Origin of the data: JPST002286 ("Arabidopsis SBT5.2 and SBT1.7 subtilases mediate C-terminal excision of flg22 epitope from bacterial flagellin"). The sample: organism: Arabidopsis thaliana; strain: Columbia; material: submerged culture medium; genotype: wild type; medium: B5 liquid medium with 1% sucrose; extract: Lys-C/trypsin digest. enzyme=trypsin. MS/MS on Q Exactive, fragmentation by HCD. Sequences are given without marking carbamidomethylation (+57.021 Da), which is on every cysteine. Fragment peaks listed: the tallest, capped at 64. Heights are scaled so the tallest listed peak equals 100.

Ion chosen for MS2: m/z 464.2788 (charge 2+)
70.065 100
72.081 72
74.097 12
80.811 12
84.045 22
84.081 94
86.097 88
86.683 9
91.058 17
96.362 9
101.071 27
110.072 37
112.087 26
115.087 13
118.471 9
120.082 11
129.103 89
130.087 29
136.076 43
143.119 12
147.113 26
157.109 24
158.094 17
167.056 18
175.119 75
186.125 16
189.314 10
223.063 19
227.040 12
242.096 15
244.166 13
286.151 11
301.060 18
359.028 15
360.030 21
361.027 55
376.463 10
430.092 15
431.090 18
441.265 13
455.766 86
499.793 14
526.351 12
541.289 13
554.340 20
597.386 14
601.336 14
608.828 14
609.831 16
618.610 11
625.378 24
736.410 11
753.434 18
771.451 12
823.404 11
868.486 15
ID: RGINLAQR
Confidence: 0.99
Alternative assignments: none in contention
PTMs: none
Calculated mass: 926.5410 Da
Precursor error: +2.2 ppm
Explained intensity: 34%
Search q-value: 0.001
Observed mass: 926.543 Da
Stretches of unproven order: G2-I3
Peak annotations: {"Imm-Q-17": 84.045, "Imm-L/I": 86.097, "Imm-Q": 101.071, "Imm-R-17": 112.087, "y1-18": 157.109, "y1-17": 158.094, "y1": 175.119, "y2-17": 286.151, "b4": 441.265, "p-17^2": 455.766, "b5": 554.340, "a6": 597.386, "y5": 601.336, "b6": 625.378, "b7-17": 736.410, "b7": 753.434, "y7": 771.451}